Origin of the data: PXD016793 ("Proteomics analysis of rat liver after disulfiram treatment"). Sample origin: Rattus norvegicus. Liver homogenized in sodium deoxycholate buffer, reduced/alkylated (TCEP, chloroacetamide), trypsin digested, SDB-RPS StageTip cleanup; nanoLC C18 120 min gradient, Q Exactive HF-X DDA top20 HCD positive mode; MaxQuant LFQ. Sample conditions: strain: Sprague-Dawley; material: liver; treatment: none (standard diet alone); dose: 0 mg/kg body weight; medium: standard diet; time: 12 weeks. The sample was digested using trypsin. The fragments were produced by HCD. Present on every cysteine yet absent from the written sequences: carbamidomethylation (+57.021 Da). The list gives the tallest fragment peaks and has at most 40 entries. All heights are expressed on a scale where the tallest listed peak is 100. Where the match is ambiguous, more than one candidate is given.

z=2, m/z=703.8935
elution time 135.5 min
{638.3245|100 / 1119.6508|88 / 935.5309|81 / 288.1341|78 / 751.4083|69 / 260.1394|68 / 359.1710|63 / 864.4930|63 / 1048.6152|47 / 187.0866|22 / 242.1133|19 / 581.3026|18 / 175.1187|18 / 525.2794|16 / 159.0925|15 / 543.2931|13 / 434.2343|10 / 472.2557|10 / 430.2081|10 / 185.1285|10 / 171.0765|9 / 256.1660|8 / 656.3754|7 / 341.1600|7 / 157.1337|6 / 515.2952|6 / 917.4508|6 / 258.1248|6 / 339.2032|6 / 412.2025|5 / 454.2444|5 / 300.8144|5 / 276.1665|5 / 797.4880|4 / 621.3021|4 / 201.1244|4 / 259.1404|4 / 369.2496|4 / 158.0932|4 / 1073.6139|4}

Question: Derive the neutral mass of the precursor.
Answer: By the relation M = (m/z − 1.00728) × 2, M is 1405.772 Da.

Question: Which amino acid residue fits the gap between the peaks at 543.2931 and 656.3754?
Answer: The gap comes to 113.0823. The residue that fits is leucine or isoleucine (L/I), residue mass 113.0841.

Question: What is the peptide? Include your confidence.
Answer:
1. TWALALLGFSATR - 0.99

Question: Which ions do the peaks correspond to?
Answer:
157.1337	internal-AL-28
158.0932	y1-17
159.0925	imm W
175.1187	y1
185.1285	internal-AL
256.1660	internal-ALA
258.1248	internal-WA
259.1404	y2-17
260.1394	a2
276.1665	y2
288.1341	b2
341.1600	b3-18
359.1710	b3
369.2496	internal-ALAL
434.2343	y4
454.2444	b4-18
472.2557	b4
515.2952	a5
525.2794	b5-18
543.2931	b5
581.3026	y5
621.3021	y6-17
638.3245	y6
656.3754	b6
751.4083	y7
864.4930	y8
935.5309	y9
1048.6152	y10
1119.6508	y11

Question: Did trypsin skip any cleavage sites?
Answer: No site was missed.